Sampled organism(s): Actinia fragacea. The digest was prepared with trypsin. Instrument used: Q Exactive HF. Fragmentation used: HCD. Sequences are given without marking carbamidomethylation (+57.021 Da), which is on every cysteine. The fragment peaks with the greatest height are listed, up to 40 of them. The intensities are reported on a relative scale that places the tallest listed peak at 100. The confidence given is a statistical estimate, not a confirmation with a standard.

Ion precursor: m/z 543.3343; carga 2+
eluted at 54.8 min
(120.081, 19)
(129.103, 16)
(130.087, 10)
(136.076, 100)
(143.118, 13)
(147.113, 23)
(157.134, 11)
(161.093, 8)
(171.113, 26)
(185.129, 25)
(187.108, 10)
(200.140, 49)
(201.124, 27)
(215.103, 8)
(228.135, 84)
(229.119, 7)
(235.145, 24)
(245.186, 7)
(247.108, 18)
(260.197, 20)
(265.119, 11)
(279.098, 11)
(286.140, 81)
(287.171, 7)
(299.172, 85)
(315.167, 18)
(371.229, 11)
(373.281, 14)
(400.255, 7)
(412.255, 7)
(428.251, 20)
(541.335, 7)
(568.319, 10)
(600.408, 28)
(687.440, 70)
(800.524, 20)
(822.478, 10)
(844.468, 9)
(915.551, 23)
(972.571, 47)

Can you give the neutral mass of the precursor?
The calculation (m/z − 1.00728) × 2 returns 1084.654 Da.

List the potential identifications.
{"LGDLSGGLILK": "secure, 99%"}

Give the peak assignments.
147.113 y1, 260.197 y2, 373.281 y3, 600.408 y6, 687.440 y7, 800.524 y8, 915.551 y9, 972.571 y10, 171.113 b2, 286.140 b3, 129.103 y1-H2O, 130.087 y1-NH3, 143.118 a2, 228.135 GGL internal, 315.167 LSGG internal

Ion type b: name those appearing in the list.
b2 and b3.

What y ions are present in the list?
y1, y2, y3, y6, y7, y8, y9 and y10.

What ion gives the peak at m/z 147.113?
m/z 147.113, ion y1, the last residue (K), charge 1+.